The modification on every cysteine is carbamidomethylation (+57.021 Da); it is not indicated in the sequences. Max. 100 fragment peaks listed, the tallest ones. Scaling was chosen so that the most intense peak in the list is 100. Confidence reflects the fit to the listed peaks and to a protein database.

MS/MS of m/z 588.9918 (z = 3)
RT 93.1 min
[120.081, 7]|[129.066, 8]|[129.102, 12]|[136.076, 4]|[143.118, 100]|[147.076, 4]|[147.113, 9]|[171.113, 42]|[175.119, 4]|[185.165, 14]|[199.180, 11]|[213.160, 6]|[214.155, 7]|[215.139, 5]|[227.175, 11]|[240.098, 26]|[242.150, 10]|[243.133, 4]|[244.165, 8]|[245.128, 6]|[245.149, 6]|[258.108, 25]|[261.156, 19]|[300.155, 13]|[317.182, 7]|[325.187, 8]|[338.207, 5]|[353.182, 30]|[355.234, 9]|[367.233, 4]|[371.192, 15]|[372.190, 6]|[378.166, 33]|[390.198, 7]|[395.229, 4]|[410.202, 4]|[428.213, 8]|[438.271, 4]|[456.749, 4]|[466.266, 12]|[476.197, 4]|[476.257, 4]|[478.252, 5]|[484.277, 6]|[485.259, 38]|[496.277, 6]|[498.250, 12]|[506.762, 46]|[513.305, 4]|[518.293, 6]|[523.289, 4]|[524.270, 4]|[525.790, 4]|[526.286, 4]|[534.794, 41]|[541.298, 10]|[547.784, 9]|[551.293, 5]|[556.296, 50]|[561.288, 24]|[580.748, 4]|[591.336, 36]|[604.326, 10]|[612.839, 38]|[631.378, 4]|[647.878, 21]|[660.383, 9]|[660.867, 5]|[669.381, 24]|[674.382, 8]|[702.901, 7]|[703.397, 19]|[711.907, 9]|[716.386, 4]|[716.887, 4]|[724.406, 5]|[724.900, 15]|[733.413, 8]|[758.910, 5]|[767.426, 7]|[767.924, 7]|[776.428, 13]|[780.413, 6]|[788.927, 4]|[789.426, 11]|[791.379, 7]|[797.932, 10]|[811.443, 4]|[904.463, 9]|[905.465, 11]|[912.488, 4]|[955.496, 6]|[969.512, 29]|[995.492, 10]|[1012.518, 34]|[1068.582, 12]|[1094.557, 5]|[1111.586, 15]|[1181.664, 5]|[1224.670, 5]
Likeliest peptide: GLEQLLVGGSHLK[Carbamyl]ENK
Posterior probability: 0.60
Identified fragments:
  147.113 y1+
  261.156 y2+
  390.198 y3+
  674.382 y5+
  811.443 y6+
  955.496 y8+
  478.252 y8++
  1012.518 y9+
  506.762 y9++
  1111.586 y10+
  556.296 y10++
  1224.670 y11+
  612.839 y11++
  669.381 y12++
  733.413 y13++
  797.932 y14++
  171.113 b2+
  300.155 b3+
  428.213 b4+
  541.298 b5+
  129.102 y1-H2O+
  372.190 y3-H2O+
  995.492 y9-NH3+
  498.250 y9-NH3++
  1094.557 y10-NH3+
  547.784 y10-NH3++
  604.326 y11-NH3++
  660.867 y12-NH3++
  724.406 y13-H2O++
  724.900 y13-NH3++
  788.927 y14-H2O++
  789.426 y14-NH3++
  410.202 b4-H2O+
  523.289 b5-H2O+
  524.270 b5-NH3+
  143.118 a2+
  513.305 a5+
  185.165 internal LV-CO
  199.180 internal LL-CO
  213.160 internal LV
  214.155 internal QL-CO
  215.139 internal LE-CO
  227.175 internal LL
  240.098 internal EQ-H2O
  242.150 internal QL
  243.133 internal LE
  258.108 internal EQ
  353.182 internal LEQ-H2O
  355.234 internal QLL
  371.192 internal LEQ
  484.277 internal LEQL
  551.293 internal HLK[Carbamyl]E

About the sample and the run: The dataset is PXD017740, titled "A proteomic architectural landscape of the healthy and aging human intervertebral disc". organism=Homo sapiens. Recorded for this sample: material: intervertebral disc; extract: 4M guanidine hydrochloride extract, tryptic peptides; fraction: high pH reversed-phase fraction 2. Digested with trypsin. Precursors were fragmented using HCD; instrument: Orbitrap Fusion Lumos.